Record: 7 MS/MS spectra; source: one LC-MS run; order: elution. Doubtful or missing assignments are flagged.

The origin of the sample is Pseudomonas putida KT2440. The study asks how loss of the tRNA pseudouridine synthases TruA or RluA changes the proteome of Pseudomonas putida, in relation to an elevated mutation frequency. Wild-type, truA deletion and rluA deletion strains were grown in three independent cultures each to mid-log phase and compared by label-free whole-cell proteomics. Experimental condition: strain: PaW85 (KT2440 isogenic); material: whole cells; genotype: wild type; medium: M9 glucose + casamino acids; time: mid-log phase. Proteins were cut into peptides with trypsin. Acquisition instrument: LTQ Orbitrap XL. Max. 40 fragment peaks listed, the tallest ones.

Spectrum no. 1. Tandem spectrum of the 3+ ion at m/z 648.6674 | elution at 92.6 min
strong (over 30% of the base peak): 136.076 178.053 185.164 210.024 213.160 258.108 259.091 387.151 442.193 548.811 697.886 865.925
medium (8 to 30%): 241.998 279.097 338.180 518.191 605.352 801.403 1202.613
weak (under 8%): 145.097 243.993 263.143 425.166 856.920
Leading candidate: VLEGENVDYDGKHIQVK at M+1, 0.60
Measured neutral mass: 1942.980 Da (M+1 peak)
Peak identities: 136.076 (imm(Y)); 185.164 (a2); 213.160 (b2); 279.097 (internal DY); 801.403 (y14++); 856.920 (y15-H2O++); 865.925 (y15++); 1202.613 (y10)

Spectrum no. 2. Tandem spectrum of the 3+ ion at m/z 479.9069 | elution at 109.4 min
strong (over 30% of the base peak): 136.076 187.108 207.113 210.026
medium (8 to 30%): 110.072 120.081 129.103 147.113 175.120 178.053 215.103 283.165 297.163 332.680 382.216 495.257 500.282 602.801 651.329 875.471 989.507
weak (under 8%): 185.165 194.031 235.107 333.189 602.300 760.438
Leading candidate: AYDVNN[+0.9840]GKELWK, 0.75
Measured neutral mass: 1436.699 Da
Peak identities: 129.103 (y1-H2O); 136.076 (imm(Y)); 147.113 (y1); 187.108 (internal DV-CO); 207.113 (a2); 215.103 (internal DV); 235.107 (b2); 333.189 (y2); 495.257 (y8++); 602.300 (y10++); 760.438 (y6); 875.471 (y7); 989.507 (y8)

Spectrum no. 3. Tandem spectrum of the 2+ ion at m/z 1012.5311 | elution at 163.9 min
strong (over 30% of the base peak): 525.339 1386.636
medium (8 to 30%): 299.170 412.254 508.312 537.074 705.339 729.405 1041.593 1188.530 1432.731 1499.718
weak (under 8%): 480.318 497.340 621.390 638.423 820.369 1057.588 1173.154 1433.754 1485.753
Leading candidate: LANILIPTPEAAN[+0.9840]SDDIQK, 0.85
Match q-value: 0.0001
From protein: Chaperone SurA (surA, Q88QT4)
Measured neutral mass: 2023.048 Da
Stretches of unproven order: L1-N3, P7-T8, P9-A12, S14-K19
Peak identities: 299.170 (b3); 412.254 (b4); 497.340 (a5); 508.312 (b5-NH3); 525.339 (b5); 621.390 (b6-NH3); 638.423 (b6); 705.339 (y6); 820.369 (y7); 1188.530 (y11); 1386.636 (y13); 1499.718 (y14)

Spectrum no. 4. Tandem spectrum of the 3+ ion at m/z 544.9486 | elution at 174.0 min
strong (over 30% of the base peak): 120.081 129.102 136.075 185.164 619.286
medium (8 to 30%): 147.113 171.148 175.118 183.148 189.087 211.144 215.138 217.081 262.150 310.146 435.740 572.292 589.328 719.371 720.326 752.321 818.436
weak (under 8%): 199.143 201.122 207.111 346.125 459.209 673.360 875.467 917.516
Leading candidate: SEEILINITPMESR at M+1, 0.99
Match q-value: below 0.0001
From protein: Endoribonuclease G (RNAse G) (rng, Q88PB3)
Measured neutral mass: 1631.824 Da (M+1 peak)
Stretches of unproven order: S1-E2, I6-I8, P10-E12
Peak identities: 175.118 (y1); 189.087 (a2); 217.081 (b2); 262.150 (y2); 310.146 (y5++); 346.125 (b3); 459.209 (b4); 572.292 (b5); 619.286 (y5); 720.326 (y6)

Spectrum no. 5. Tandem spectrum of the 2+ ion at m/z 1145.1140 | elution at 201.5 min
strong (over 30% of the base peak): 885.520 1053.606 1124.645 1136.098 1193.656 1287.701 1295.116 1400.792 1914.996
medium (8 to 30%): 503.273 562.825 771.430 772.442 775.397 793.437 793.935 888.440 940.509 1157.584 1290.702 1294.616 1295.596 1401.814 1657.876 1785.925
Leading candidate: RIEAVTGAAALAYLNAAEEQVK at M+1, 0.90
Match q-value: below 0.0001
From protein: Alanine--tRNA ligase (alaS, Q88EI8)
Measured neutral mass: 2288.213 Da (M+1 peak)
Stretches of unproven order: R1-A10, N15-A16, A17-E18, Q20-K22
Peak identities: 503.273 (y4); 562.825 (b12++); 793.437 (b16++); 793.935 (b16++ iso1); 888.440 (y8); 940.509 (b10); 1053.606 (b11); 1124.645 (b12); 1136.098 (parent-NH3++); 1287.701 (b13); 1400.792 (b14); 1785.925 (b18); 1914.996 (b19)

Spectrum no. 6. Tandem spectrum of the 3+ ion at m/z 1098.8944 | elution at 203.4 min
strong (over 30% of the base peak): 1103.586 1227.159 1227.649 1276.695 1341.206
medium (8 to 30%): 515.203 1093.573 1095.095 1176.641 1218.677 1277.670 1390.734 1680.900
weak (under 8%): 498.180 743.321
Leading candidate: VN[+0.9840]GNEVEVTYTNAEGEQKITFDKLIVAVGR, 0.50; or VNGN[+0.9840]EVEVTYTNAEGEQKITFDKLIVAVGR, 0.05
Measured neutral mass: 3293.661 Da
Peak identities for the leading candidate: 498.180 (b5-NH3); 515.203 (b5); 743.321 (b7); 1095.095 (y20++); 1176.641 (y21++); 1227.159 (y22++); 1276.695 (y23++); 1341.206 (y24++); 1390.734 (y25++)

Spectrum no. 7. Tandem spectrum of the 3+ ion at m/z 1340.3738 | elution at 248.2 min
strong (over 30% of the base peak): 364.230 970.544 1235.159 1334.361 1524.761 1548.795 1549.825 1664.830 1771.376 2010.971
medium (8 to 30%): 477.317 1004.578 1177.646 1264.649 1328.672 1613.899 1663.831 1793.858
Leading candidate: LLHIHENIPGVLSEINKVFAEN[+0.9840]GINISGQFLQTDEK at M+1, 0.35; or LLHIHENIPGVLSEIN[+0.9840]KVFAENGINISGQFLQTDEK at M+1, 0.15; or LLHIHENIPGVLSEINKVFAENGINISGQFLQTDEK at M+2, 0.05
Measured neutral mass: 4018.100 Da (M+1 peak)
Peak identities for the leading candidate: 364.230 (b3); 477.317 (b4); 970.544 (b8); 1177.646 (b21++); 1235.159 (b22++); 1264.649 (y34+++); 1334.361 (parent-NH3+++); 1524.761 (y28++); 1664.830 (y15); 1771.376 (y32++); 1793.858 (y16)